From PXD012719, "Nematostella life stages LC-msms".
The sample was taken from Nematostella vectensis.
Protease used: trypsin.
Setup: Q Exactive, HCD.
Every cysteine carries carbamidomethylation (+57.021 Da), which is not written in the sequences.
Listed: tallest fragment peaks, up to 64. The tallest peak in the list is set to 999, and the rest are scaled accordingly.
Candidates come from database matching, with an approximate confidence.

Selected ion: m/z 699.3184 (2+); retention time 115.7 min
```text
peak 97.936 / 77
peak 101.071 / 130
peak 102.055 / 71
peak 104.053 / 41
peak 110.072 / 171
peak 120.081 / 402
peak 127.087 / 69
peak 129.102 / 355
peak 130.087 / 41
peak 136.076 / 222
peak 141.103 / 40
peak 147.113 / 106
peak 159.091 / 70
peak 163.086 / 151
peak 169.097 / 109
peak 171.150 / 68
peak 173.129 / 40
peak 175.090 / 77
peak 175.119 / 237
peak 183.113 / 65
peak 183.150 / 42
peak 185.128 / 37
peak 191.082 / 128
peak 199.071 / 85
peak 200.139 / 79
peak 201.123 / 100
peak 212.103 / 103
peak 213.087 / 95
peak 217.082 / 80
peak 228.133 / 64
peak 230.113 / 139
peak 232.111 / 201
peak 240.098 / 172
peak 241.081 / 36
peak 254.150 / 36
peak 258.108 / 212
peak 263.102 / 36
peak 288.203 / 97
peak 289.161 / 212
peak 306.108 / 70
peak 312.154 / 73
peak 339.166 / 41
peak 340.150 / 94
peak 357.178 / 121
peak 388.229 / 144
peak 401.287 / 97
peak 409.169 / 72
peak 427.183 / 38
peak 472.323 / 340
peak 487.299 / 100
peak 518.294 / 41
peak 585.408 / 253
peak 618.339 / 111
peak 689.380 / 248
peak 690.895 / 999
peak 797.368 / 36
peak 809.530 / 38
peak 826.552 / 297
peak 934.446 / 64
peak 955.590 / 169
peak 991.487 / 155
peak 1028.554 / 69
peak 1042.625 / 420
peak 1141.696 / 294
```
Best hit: (+43.01)-FDTGNMAMVVGGR [90%]
Molecular formula: C57H92N18O19S2
Theoretical neutral mass: 1396.6228 Da
Mass error: -0.4 ppm
Backbone bonds with an ion: 10 of 12
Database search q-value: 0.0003
Protein match: 40S ribosomal protein S4 (NEMVEDRAFT_v1g173646, A7SRV8)
Location: 175-187
Organism: Nematostella vectensis
Order not shown by the fragments: N5-M6
Peak identities:
| m/z | ion |
|---|---|
| 175.119 | y1 |
| 289.161 | y3 |
| 388.229 | y4 |
| 487.299 | y5 |
| 618.339 | y6 |
| 689.380 | y7 |
| 934.446 | y9 |
| 991.487 | y10 |
| 191.082 | b1 |
| 306.108 | b2 |
| 163.086 | a1 |
| 104.053 | imm. M |
| 120.081 | imm. F |